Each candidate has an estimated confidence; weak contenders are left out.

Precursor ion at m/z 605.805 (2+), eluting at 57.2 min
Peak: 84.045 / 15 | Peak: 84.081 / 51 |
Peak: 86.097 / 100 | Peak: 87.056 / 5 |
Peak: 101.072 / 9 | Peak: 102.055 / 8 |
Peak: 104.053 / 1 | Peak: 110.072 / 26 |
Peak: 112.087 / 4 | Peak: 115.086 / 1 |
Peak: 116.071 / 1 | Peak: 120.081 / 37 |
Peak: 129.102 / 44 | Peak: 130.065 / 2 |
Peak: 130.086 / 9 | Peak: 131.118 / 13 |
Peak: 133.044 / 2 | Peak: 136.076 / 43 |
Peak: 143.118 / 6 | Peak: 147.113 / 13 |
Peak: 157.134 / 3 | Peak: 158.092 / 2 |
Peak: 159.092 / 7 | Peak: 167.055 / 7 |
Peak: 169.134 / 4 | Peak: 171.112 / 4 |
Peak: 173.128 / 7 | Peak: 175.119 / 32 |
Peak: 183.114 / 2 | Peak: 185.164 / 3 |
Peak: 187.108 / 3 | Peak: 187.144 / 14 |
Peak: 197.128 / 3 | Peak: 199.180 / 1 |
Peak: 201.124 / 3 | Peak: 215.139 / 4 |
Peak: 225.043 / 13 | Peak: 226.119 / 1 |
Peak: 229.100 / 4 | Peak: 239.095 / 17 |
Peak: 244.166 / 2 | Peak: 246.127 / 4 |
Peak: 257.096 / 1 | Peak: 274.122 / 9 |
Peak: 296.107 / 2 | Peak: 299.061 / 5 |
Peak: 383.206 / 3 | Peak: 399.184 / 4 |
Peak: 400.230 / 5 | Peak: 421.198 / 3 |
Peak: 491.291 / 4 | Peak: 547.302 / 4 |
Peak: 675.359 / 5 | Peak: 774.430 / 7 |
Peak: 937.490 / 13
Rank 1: LC(cam)YVQFPQR - about even; alternatively IC(cam)YVQFPQR - about even
Leucine and isoleucine cannot be told apart here.
Neutral mass: 1209.595 Da
Assigned peaks (top candidate):
Peak: 84.045 / 15 immonium Q-NH3 | Peak: 84.081 / 51 n/a |
Peak: 86.097 / 100 immonium L/I | Peak: 87.056 / 5 n/a |
Peak: 101.072 / 9 immonium Q | Peak: 102.055 / 8 n/a |
Peak: 104.053 / 1 n/a | Peak: 110.072 / 26 n/a |
Peak: 112.087 / 4 immonium R-NH3 | Peak: 115.086 / 1 n/a |
Peak: 116.071 / 1 n/a | Peak: 120.081 / 37 immonium F |
Peak: 129.102 / 44 n/a | Peak: 130.065 / 2 n/a |
Peak: 130.086 / 9 n/a | Peak: 131.118 / 13 n/a |
Peak: 133.044 / 2 immonium C(cam) | Peak: 136.076 / 43 immonium Y |
Peak: 143.118 / 6 n/a | Peak: 147.113 / 13 n/a |
Peak: 157.134 / 3 n/a | Peak: 158.092 / 2 y1-NH3 |
Peak: 159.092 / 7 n/a | Peak: 167.055 / 7 n/a |
Peak: 169.134 / 4 n/a | Peak: 171.112 / 4 n/a |
Peak: 173.128 / 7 n/a | Peak: 175.119 / 32 y1 |
Peak: 183.114 / 2 n/a | Peak: 185.164 / 3 n/a |
Peak: 187.108 / 3 n/a | Peak: 187.144 / 14 n/a |
Peak: 197.128 / 3 n/a | Peak: 199.180 / 1 n/a |
Peak: 201.124 / 3 n/a | Peak: 215.139 / 4 n/a |
Peak: 225.043 / 13 n/a | Peak: 226.119 / 1 int(PQ) |
Peak: 229.100 / 4 n/a | Peak: 239.095 / 17 n/a |
Peak: 244.166 / 2 n/a | Peak: 246.127 / 4 a2 |
Peak: 257.096 / 1 n/a | Peak: 274.122 / 9 b2 |
Peak: 296.107 / 2 n/a | Peak: 299.061 / 5 n/a |
Peak: 383.206 / 3 y3-NH3 | Peak: 399.184 / 4 n/a |
Peak: 400.230 / 5 y3 | Peak: 421.198 / 3 n/a |
Peak: 491.291 / 4 n/a | Peak: 547.302 / 4 y4 |
Peak: 675.359 / 5 y5 | Peak: 774.430 / 7 y6 |
Peak: 937.490 / 13 y7

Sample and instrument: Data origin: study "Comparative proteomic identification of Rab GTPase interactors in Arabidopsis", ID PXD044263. Species sampled: Arabidopsis thaliana. Sample details: strain: Col-0; material: roots; treatment: naphthyl acetic acid; dose: 5 µM; time: 3 days after treatment (17 days growth); medium: 0.3x Murashige and Skoog, 1% sucrose, liquid; extract: anti-GFP co-immunoprecipitation of crosslinked microsomes. The proteins had been digested by trypsin. Spectra from Q Exactive.